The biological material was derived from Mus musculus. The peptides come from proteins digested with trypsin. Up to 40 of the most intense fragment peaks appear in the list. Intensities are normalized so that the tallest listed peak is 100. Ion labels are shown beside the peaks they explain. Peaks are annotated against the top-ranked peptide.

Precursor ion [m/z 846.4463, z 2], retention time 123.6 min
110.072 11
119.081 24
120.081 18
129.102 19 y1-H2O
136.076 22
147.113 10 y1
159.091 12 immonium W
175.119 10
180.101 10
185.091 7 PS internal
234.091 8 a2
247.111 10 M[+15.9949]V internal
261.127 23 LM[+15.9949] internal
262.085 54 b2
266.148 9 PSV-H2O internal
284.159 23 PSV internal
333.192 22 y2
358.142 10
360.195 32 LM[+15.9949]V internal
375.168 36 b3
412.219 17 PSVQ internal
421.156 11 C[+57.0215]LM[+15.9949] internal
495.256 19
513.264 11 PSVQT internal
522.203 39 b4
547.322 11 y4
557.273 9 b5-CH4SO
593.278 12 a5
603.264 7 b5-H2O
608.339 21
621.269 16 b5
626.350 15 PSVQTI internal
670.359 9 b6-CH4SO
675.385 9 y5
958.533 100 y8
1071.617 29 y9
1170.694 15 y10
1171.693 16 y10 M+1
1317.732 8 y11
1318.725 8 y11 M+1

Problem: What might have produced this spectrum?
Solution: {"TC[+57.0215]LM[+15.9949]VLPSVQTIWK": "confident"}

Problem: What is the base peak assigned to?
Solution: Ion: y8. m/z: 958.533. Corresponds to the last 8 residues (PSVQTIWK), charge 1+.